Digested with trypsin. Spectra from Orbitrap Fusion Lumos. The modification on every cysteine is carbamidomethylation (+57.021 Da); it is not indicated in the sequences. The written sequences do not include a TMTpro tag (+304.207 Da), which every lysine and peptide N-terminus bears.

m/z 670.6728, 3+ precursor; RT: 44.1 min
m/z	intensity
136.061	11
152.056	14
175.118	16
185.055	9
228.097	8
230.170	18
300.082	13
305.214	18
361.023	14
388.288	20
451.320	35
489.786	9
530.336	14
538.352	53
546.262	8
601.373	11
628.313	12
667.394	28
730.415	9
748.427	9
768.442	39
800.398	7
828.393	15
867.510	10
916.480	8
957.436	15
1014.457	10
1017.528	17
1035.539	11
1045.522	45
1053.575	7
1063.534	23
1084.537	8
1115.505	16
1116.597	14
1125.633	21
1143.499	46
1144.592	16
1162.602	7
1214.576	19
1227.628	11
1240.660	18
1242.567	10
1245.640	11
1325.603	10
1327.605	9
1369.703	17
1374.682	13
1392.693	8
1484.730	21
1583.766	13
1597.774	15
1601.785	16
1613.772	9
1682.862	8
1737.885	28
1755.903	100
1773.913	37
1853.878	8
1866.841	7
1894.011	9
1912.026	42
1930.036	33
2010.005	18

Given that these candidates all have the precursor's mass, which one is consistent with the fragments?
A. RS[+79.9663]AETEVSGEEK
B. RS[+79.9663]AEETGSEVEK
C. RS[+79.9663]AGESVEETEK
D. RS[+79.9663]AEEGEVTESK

D, i.e. RS[+79.9663]AEEGEVTESK. Matches among the b and y ions: 3 for A, 6 for B, 2 for C and 12 for D.

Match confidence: very strong, 99%
Fragment annotation: 451.320 = y1, 538.352 = y2, 667.394 = y3, 768.442 = y4, 867.510 = y5, 1053.575 = y7, 628.313 = b2, 828.393 = b4, 957.436 = b5, 1014.457 = b6, 1143.499 = b7, 1242.567 = b8, 530.336 = b2-H3PO4, 601.373 = b3-H3PO4, 730.415 = b4-H3PO4, 916.480 = b6-H3PO4, 1045.522 = b7-H3PO4, 1144.592 = b8-H3PO4, 1245.640 = b9-H3PO4, 1325.603 = b9-H2O, 1374.682 = b10-H3PO4, 800.398 = a4, 1115.505 = a7, 1214.576 = a8, 2010.005 = prec, 305.214 = cleaved tag